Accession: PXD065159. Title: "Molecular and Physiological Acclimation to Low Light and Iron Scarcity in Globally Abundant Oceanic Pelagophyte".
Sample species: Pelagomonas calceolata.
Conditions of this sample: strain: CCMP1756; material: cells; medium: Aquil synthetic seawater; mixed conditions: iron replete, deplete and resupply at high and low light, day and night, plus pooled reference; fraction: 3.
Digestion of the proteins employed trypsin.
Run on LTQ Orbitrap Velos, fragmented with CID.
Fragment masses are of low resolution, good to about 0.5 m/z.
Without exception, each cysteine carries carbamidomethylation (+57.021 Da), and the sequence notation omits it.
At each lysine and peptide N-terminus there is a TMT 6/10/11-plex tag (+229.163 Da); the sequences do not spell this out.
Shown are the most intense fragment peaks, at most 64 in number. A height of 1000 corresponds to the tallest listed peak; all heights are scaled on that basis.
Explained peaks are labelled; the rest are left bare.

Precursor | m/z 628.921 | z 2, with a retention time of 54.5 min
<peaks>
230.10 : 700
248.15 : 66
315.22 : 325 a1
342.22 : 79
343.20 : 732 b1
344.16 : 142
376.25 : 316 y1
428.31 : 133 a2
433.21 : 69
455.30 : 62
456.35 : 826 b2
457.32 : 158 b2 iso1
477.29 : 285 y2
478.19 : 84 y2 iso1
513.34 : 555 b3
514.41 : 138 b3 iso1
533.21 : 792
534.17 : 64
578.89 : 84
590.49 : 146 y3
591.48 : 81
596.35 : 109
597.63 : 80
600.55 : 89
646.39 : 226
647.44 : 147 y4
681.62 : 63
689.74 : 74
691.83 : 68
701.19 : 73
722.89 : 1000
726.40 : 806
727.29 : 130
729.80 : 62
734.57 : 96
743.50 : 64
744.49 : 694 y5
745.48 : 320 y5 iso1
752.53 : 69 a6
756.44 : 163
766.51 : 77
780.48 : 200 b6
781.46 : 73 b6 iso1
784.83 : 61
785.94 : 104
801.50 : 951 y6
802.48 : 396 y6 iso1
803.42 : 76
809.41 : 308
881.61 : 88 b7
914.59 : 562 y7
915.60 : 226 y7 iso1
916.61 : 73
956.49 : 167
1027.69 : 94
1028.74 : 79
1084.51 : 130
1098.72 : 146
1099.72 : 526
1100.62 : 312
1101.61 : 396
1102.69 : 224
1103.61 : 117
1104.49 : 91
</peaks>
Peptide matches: {"LLGPGLTK": "high"}
Modified residues: only the fixed ones; Theoretical neutral mass: 1255.8270 Da; Backbone bonds with an ion: 7 of 7; Source protein: Ribosomal protein (PCAL00307_LOCUS3326, A0A7S4E450); Position in protein: 134-141; Protein's organism: Pelagomonas calceolata; Residues the ladder does not order: none